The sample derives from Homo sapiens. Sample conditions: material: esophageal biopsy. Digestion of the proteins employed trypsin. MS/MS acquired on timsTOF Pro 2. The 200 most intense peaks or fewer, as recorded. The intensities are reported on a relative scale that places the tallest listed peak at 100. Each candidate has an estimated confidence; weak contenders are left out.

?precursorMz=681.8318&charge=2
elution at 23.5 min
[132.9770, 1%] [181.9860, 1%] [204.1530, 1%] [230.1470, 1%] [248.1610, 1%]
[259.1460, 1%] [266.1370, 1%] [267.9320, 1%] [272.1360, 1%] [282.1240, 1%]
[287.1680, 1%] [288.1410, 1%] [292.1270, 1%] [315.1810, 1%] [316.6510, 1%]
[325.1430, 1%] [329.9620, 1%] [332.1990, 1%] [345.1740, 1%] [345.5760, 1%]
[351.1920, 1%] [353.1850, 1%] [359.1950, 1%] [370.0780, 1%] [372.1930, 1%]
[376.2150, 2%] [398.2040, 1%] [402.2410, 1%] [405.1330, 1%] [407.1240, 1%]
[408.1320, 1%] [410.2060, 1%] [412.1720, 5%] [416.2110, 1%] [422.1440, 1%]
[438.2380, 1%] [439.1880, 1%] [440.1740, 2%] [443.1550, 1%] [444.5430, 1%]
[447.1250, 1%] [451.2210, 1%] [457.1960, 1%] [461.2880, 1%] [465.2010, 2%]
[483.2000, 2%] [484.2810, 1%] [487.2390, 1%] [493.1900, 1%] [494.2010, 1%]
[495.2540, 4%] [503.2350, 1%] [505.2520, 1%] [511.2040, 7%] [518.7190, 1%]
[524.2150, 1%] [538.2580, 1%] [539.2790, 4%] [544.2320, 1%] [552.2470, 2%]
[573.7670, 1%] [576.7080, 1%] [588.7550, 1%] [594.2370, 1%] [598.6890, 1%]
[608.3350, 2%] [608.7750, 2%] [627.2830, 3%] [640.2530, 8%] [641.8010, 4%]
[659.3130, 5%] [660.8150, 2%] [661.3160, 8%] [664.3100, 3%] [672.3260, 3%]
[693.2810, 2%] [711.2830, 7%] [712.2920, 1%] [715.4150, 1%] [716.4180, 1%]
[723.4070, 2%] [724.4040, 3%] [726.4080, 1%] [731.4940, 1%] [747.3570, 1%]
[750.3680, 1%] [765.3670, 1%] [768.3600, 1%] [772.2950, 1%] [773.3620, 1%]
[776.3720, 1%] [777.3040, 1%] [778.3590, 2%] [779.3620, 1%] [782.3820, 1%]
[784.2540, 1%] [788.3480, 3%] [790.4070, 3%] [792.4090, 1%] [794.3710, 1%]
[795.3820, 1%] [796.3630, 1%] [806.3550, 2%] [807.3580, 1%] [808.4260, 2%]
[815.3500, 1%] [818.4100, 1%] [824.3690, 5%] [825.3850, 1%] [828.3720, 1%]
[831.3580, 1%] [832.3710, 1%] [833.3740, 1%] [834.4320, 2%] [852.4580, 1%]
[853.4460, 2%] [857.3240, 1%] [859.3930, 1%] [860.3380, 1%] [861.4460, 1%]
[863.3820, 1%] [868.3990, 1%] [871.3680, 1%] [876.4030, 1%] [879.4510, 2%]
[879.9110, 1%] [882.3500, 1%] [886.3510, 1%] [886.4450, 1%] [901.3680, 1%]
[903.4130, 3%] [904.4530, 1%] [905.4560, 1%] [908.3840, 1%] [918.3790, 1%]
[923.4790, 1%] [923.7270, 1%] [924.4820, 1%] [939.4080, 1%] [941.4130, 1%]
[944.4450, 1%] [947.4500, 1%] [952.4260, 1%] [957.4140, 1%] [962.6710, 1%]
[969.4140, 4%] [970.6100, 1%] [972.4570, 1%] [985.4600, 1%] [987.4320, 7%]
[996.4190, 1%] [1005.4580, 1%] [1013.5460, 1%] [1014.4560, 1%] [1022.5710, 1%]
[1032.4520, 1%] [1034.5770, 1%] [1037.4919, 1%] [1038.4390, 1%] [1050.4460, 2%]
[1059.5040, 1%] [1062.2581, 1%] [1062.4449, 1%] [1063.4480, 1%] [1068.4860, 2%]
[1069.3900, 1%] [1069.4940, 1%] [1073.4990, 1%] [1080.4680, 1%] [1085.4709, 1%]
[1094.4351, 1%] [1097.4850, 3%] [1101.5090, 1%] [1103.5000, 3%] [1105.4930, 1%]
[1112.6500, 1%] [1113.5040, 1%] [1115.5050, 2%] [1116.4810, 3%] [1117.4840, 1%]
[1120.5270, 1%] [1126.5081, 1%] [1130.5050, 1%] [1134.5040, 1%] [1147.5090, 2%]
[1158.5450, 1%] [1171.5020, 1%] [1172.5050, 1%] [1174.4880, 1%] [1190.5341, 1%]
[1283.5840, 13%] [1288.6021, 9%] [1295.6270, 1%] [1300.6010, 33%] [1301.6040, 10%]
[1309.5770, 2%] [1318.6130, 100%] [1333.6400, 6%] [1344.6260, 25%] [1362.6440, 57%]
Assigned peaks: y2 +TK at 248.16; y3 +Q at 376.22; y4 +Y at 539.28; y6 +AL at 723.41; y7 +E at 852.46; y8 +A at 923.48; y10 +AE[Cation:Al] at 1147.51; b3 +SKA at 287.17; b4 +E[Cation:Al] at 440.17; b5 +A at 511.20; b6 +E at 640.25; b7 +A at 711.28; b8 +L at 824.37; b9 +Y at 987.43; b10 +Q at 1115.51; b11++ +T at 608.78; y2-H2O at 230.15; y3-NH3 at 359.20; y7-H2O at 834.43; y10-NH3 at 1130.51; b5-H2O at 493.19; b7-H2O at 693.28; b8-H2O at 806.36; b9-H2O at 969.41; b10-H2O at 1097.49; a4 at 412.17; precursor at 1362.64; b7 isotope at 712.29; b8-H2O isotope at 807.36; y8 isotope at 924.48
Shortlist:
1. SKAEAEALYQTK with an aluminium ion in place of three protons (+23.958 Da) (unlocalised), good, 90%
Precursor neutral mass: 1361.649 Da